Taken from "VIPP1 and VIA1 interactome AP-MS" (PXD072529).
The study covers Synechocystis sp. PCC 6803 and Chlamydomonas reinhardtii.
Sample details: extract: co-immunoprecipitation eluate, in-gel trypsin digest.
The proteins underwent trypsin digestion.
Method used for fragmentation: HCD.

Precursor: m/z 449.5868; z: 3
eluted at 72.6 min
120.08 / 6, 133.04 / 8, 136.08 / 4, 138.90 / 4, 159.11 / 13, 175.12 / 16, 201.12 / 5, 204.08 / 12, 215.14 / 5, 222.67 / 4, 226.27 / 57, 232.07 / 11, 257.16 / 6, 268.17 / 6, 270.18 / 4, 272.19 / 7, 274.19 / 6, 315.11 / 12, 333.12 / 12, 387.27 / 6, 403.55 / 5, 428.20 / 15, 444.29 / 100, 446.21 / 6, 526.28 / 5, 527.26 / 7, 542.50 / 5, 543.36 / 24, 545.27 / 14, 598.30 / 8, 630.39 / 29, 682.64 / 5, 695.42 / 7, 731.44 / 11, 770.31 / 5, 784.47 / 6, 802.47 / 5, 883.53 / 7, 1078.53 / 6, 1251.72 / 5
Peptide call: C[+57.0215]ATLVATSVGLVR 99%
Formula: C57H103N17O18S; Explained intensity: 71%; Cleavages seen: 11 of 12; Species: Chlamydomonas reinhardtii; Residues the ladder does not order: C1-A2
Identified fragments: y4 (444.29) | y6 (630.39) | y5 (543.36) | y1 (175.12) | b4-H2O (428.20) | b5 (545.27) | b3 (333.12) | b3-H2O (315.11) | a2 (204.08) | b2 (232.07) | y7 (731.44) | a1 (133.04) | b6-H2O (598.30) | b5-H2O (527.26) | y5^2+ (272.19) | y9-H2O (883.53) | y3 (387.27) | y8-H2O (784.47) | y2 (274.19) | b4 (446.21) | y2-NH3 (257.16) | y8 (802.47) | int(TL) (215.14) | int(VGL) (270.18)